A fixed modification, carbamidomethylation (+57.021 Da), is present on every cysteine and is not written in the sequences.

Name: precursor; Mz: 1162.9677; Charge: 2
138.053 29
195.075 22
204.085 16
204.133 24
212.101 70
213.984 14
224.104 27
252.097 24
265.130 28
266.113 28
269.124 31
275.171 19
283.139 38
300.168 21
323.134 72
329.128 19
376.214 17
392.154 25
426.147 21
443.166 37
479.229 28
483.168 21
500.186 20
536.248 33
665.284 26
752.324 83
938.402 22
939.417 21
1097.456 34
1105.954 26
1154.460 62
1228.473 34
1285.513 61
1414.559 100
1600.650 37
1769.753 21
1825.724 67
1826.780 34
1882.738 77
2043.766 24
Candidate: unidentified
Neutral mass: 2323.921 Da

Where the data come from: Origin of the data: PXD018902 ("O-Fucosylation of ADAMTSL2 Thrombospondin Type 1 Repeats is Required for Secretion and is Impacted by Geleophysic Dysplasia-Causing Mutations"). This one is from Mus musculus. Sample details: strain: HEK293T (expression host); material: purified recombinant ADAMTSL2-Myc-6xHis protein. Cleaved with trypsin. MS/MS on Q Exactive, fragmentation by HCD.